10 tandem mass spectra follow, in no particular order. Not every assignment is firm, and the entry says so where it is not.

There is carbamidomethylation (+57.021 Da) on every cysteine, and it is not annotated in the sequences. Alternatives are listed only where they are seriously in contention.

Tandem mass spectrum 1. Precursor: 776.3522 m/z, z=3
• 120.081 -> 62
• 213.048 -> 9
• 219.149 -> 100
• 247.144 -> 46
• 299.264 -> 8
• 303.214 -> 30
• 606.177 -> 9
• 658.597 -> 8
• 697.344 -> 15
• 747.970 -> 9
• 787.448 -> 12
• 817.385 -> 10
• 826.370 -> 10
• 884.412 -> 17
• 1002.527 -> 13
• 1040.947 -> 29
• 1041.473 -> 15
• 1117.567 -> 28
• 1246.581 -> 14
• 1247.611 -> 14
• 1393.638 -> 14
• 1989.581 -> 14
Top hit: FVAENDEEFEDSQGNVVN[Deamidated]RK (0.80) / FVAENDEEFEDSQGN[Deamidated]VVNRK (0.10)
Positional isomers that this scan does not fully resolve.
Identified fragments (top candidate):
120.081,imm(F)
219.149,a2
247.144,b2
303.214,y2
697.344,y12 2+
787.448,y7
817.385,y14-H2O 2+
826.370,y14 2+
1002.527,y9
1040.947,y18 2+
1117.567,y10
1246.581,y11

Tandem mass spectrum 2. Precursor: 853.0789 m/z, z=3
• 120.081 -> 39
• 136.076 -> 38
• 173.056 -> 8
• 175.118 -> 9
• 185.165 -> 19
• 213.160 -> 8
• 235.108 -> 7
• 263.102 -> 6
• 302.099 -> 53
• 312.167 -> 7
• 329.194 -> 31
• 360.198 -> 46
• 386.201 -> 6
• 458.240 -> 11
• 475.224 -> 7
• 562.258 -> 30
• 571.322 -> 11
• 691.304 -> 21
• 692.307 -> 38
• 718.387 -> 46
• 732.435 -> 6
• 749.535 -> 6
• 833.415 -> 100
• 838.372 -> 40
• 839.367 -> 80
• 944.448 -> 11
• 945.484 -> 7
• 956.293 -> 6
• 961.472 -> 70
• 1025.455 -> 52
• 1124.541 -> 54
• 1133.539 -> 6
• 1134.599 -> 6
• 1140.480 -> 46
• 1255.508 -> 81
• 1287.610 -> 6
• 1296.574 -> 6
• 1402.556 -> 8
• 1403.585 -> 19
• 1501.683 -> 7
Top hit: LVTSGQLQTENDFYQN[Deamidated]FIEGPR (0.90)
Chemical formula: C113H169N29O39
Error: +0.6 ppm
Order not fixed by the main ion series: L1-V2, T3-F13, G20-P21
Identified fragments:
120.081,imm(F)
136.076,imm(Y)
175.118,y1
185.165,a2
213.160,b2
235.108,internal DF-CO
263.102,internal DF
312.167,y3-NH3
329.194,y3
386.201,internal SGQL
458.240,y4
571.322,y5
718.387,y6
833.415,y7
944.448,y8-NH3
961.472,y8
1124.541,y9

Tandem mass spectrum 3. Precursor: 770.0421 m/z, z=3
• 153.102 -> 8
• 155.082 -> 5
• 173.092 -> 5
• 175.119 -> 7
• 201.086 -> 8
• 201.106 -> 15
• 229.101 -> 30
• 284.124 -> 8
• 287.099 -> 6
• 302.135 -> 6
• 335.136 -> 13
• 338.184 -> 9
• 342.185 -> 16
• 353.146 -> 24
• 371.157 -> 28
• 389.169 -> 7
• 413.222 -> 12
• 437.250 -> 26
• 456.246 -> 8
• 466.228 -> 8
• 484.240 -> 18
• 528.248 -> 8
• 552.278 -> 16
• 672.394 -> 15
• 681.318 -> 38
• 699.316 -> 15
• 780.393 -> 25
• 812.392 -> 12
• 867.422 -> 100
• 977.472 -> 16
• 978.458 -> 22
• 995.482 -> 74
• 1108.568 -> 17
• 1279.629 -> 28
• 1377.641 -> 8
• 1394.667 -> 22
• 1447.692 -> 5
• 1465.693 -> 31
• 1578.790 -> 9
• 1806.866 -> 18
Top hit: EATSIPMLAN[Deamidated]GNIQSVEDVYR (0.98)
Chemical formula: C98H158N26O36S
Error: -0.3 ppm
Protein's organism: Trichoplusia ni
Order not fixed by the main ion series: E1-A2, P6-M7, G11-N12
Identified fragments:
173.092,a2
175.119,y1
201.086,b2
201.106,internal PM-CO
229.101,internal PM
284.124,b3-H2O
287.099,internal N[Deamidated]GN
302.135,b3
338.184,y2
342.185,internal IPM
371.157,b4-H2O
389.169,b4
413.222,internal PMLA
437.250,y3
484.240,b5-H2O
528.248,internal PMLAN[Deamidated]
552.278,y4
681.318,y5
780.393,y6
867.422,y7
977.472,y8-H2O
978.458,y8-NH3
995.482,y8
1108.568,y9
1279.629,y11
1377.641,y12-NH3
1394.667,y12
1447.692,y13-H2O
1465.693,y13
1578.790,y14
1806.866,y16

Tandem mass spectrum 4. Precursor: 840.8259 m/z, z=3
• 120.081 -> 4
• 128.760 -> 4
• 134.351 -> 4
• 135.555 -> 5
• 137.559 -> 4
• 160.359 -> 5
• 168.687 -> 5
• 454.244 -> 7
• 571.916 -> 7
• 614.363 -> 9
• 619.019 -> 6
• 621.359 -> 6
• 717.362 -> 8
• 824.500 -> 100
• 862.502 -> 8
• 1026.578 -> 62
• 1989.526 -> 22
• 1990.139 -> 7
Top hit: LPPELAAVAGPPQVEILPLPTLQR selected as M+1 (0.60)
Identified fragments:
614.363,y5
621.359,b6
824.500,y7
862.502,b9

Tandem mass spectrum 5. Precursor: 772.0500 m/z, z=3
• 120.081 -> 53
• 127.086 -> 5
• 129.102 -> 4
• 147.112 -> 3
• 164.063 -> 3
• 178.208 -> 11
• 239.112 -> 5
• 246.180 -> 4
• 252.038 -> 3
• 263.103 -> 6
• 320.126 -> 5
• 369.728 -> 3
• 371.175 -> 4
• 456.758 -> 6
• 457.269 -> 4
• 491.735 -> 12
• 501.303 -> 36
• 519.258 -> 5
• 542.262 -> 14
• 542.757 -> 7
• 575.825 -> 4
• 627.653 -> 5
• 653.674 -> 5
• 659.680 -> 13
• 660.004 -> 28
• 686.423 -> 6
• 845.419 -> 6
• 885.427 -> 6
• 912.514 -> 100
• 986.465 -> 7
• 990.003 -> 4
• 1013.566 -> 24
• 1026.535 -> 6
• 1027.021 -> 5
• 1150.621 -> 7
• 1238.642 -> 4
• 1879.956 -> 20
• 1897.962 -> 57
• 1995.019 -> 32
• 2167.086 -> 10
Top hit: FN[Deamidated]GPPSDTLSFHTPEGKPGTVK (0.98)
Chemical formula: C104H156N26O34
Error: +0.2 ppm
Order not fixed by the main ion series: P5-F11, P14-E15, G16-K17, P18-T20
Identified fragments:
120.081,imm(F)
129.102,y1-H2O
147.112,y1
239.112,internal HT
246.180,y2
263.103,b2
320.126,b3
456.758,y9 2+
501.303,y5
575.825,y11 2+
686.423,y7
912.514,y9
1013.566,y10
1026.535,y20 2+
1150.621,y11
1879.956,y18-H2O
1897.962,y18
1995.019,y19
2167.086,y21

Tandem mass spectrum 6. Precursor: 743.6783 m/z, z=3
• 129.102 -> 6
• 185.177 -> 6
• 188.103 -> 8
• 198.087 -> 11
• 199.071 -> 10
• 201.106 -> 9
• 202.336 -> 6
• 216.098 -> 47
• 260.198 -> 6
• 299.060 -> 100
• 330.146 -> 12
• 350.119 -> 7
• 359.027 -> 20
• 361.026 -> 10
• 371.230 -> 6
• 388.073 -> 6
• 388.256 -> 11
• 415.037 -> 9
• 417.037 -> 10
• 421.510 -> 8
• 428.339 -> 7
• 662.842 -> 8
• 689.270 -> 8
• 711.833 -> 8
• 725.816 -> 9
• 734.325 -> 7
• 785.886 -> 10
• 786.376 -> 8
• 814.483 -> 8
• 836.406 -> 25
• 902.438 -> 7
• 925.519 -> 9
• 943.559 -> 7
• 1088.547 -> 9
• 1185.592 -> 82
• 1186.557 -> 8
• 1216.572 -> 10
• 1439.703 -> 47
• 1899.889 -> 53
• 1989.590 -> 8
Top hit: NTNPMTMN[Deamidated]NMHQQAQVQLK (0.80) / NTNPMTMNN[Deamidated]MHQQAQVQLK (0.15)
Positional isomers that this scan does not fully resolve.
Protein's organism: Trichoplusia ni
Identified fragments (top candidate):
129.102,y1-H2O
188.103,a2
198.087,b2-H2O
199.071,b2-NH3
216.098,b2
260.198,y2
330.146,b3
371.230,y3-NH3
388.256,y3
662.842,y11 2+
711.833,y12-NH3 2+
785.886,y13 2+
814.483,y7
836.406,y14 2+
925.519,y8-NH3
1439.703,y12
1899.889,y16

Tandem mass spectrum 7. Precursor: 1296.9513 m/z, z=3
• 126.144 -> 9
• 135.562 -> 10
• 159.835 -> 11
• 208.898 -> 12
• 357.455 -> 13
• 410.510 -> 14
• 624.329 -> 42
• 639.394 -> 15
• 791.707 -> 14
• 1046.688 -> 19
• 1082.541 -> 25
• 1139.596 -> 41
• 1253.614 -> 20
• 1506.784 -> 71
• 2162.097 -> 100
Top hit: SGGSGETSDSAIATIGSTM[Oxidation]PPTATSTPGVNPFTGLPHSQR selected as M+1 (0.60)
Identified fragments:
624.329,y5
1139.596,y10
1506.784,y14
2162.097,y21

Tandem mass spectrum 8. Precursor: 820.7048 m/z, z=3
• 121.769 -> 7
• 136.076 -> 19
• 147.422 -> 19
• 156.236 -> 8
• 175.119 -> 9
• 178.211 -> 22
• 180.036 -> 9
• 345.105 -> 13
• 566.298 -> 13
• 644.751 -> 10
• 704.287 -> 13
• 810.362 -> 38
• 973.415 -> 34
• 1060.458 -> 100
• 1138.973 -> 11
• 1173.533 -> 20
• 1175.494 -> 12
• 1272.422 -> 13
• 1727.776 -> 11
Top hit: AAAPCPVYGN[Deamidated]GDILSYEDYVER (0.90)
Chemical formula: C108H158N26O38S
Error: -1.0 ppm
Protein's organism: Trichoplusia ni
Order not fixed by the main ion series: A1-I13, E17-D18, Y19-E21
Identified fragments:
136.076,imm(Y)
175.119,y1
345.105,internal GN[Deamidated]GD
566.298,y4
810.362,y6
973.415,y7
1060.458,y8
1173.533,y9

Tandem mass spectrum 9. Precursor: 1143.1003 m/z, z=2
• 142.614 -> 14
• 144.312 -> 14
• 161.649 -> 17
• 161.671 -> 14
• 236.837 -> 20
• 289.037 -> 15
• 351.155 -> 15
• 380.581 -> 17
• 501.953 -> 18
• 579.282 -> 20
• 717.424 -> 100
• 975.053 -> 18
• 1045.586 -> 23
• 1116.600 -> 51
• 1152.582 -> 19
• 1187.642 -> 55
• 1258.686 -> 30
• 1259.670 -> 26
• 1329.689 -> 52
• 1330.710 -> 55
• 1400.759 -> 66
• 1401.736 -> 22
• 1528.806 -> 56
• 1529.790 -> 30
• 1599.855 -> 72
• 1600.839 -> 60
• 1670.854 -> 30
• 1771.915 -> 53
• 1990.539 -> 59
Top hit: QAAELTAAQAAAAAVNDGTLASLR selected as M+1 (0.90)
Chemical formula: C95H162N30O35
Protein's organism: Trichoplusia ni
Order not fixed by the main ion series: Q1-L5, A14-D17, G18-R24
Identified fragments:
717.424,y7
1116.600,y11
1187.642,y12
1258.686,y13
1329.689,y14
1400.759,y15
1528.806,y16
1599.855,y17
1670.854,y18
1771.915,y19

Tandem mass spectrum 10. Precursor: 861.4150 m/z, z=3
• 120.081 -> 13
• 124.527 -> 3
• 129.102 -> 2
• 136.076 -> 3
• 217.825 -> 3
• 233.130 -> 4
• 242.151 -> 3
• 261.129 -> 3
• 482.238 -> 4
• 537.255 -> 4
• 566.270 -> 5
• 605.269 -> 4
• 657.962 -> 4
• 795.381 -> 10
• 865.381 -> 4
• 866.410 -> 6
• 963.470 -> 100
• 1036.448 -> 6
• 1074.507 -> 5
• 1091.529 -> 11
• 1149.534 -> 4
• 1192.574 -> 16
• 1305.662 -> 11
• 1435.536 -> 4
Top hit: M[Oxidation]LDFN[Deamidated]NINGLQLTQPATQGGYGGR (0.40) / M[Oxidation]LDFNN[Deamidated]INGLQLTQPATQGGYGGR (0.35) / M[Oxidation]LDFNNIN[Deamidated]GLQLTQPATQGGYGGR (0.10)
Positional isomers that this scan does not fully resolve.
Identified fragments (top candidate):
120.081,imm(F)
136.076,imm(Y)
233.130,a2
242.151,internal LQ
261.129,b2
482.238,y10 2+
566.270,y6
795.381,y8
865.381,b7
866.410,y9
963.470,y10
1036.448,b9
1074.507,y11-NH3
1091.529,y11
1149.534,b10
1192.574,y12
1305.662,y13

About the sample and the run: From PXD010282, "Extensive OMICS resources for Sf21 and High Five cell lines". The study's record names Spodoptera frugiperda and Trichoplusia ni. The protease used was trypsin. Fragment peaks have been charge-reduced to 1+ wherever their charge could be determined.